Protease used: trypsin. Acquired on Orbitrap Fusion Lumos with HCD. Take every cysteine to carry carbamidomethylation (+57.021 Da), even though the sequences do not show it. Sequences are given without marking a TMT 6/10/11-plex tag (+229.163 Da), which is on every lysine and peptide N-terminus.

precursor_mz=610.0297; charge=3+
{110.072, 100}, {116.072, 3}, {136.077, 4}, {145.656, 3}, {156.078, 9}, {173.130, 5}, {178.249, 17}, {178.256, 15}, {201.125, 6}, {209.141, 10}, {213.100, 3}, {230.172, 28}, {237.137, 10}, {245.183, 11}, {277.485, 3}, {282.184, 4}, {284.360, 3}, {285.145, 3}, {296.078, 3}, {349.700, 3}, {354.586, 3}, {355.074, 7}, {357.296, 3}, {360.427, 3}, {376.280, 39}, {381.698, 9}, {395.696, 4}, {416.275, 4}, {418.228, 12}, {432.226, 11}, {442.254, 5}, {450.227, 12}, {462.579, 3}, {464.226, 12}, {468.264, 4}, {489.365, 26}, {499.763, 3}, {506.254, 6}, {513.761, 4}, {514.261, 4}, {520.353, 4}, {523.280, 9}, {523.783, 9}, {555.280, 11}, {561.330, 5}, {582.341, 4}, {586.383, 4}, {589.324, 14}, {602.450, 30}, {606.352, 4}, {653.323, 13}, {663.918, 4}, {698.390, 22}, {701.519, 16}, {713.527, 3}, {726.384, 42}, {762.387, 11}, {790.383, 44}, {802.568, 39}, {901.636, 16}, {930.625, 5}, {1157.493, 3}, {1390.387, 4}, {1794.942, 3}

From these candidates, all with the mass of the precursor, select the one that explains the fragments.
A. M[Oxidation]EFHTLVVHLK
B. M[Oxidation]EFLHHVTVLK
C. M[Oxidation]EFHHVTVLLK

M[Oxidation]EFHHVTVLLK, candidate C. Matches among the b and y ions: 7 for A, 5 for B and 13 for C.

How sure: 99%
Assignments:
| m/z | ion |
|---|---|
| 376.28 | y1 +K |
| 489.37 | y2 +L |
| 245.18 | y2++ |
| 602.45 | y3 +L |
| 701.52 | y4 +V |
| 802.57 | y5 +T |
| 901.64 | y6 +V |
| 506.25 | b2 +M[Oxidation]E |
| 653.32 | b3 +F |
| 790.38 | b4 +H |
| 395.70 | b4++ |
| 464.23 | b5++ +H |
| 513.76 | b6++ +V |
| 442.25 | b2-CH4SO |
| 589.32 | b3-CH4SO |
| 726.38 | b4-CH4SO |
| 555.28 | b7-H2O++ |
| 762.39 | a4 |
| 173.13 | internal VT-CO |
| 201.13 | internal VT |
| 209.14 | internal HV-CO |
| 237.14 | internal HV |
| 110.07 | imm. H |
| 230.17 | intact tag |
| 514.26 | b6++ M+1 |